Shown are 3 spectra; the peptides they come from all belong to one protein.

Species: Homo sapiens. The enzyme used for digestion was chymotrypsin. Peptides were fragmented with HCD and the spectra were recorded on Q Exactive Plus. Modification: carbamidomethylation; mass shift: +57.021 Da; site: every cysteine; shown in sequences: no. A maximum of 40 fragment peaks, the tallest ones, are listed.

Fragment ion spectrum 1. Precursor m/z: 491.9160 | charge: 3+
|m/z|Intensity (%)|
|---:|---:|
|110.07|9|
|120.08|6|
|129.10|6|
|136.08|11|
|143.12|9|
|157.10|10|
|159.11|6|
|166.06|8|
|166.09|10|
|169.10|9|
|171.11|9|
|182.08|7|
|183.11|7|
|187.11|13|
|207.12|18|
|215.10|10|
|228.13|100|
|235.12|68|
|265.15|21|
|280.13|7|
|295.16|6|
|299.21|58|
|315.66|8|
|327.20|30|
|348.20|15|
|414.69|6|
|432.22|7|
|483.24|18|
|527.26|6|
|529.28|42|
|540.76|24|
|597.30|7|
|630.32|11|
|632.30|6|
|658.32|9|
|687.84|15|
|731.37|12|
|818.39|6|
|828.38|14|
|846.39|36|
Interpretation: VDSREATSVPHIY, near certain, 99%
Assigned peaks: y4 529.28; b8 846.39; y12^2+ 687.84; internal PHI 348.20; b8-H2O 828.38; a2 187.11; y11^2+ 630.32; Imm-Y 136.08; b2 215.10; Imm-H 110.07; b6 658.32; y3 432.22; y1 182.08; a8 818.39; y2 295.16; b8-H2O^2+ 414.69

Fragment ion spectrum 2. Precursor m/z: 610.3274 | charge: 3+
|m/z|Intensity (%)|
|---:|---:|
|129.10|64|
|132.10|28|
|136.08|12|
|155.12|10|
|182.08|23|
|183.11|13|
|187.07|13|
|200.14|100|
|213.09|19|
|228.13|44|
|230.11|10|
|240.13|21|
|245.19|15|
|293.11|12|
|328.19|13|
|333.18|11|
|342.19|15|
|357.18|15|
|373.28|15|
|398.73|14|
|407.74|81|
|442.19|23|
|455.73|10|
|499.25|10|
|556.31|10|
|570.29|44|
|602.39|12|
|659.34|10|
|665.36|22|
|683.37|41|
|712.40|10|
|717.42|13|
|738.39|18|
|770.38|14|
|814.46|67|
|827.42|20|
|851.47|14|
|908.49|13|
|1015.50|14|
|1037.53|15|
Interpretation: NLEKAGVDTSPDTQKIL, near certain, 99%
Assigned peaks: a2 200.14; y7^2+ 407.74; y7 814.46; b2 228.13; internal PDTQK 570.29; internal PDTQKI 683.37; y1 132.10; internal PDTQ 442.19; b8 827.42; internal PD 213.09; y3 373.28; b3 357.18; y2 245.19; y7-H2O^2+ 398.73; b10 1015.50; y6 717.42; y5 602.39; b9-H2O^2+ 455.73; b7 712.40; b10-H2O^2+ 499.25; internal TQ 230.11; b5 556.31

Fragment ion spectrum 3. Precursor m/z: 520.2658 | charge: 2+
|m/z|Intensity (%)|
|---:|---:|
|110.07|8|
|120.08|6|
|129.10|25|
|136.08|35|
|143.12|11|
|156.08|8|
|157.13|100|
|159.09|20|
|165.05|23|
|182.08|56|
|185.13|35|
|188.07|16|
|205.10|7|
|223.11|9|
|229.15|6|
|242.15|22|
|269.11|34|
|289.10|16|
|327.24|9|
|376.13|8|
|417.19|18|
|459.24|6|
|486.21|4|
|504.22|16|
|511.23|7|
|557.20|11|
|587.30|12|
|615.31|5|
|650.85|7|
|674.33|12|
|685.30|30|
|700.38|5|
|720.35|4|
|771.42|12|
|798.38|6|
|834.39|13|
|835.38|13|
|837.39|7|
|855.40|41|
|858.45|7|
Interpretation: ALGIKCGASY, near certain, 99%
Assigned peaks: a2 157.13; y1 182.08; y8 855.40; b2 185.13; Imm-Y 136.08; y2 269.11; y6 685.30; b3 242.15; internal KCGA 417.19; internal CGA 289.10; b8 771.42; y5 557.20; internal CGAS 376.13; b9 858.45; y8-H2O 837.39; y7 798.38; b7 700.38

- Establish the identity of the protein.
  Thioredoxin reductase 2, mitochondrial (TXNRD2, Q9NNW7).

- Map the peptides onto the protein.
  NLEKAGVDTSPDTQKIL (326-342), VDSREATSVPHIY (343-355), ALGIKCGASY (478-487).

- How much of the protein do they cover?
  40 of 524 residues, which is 8%.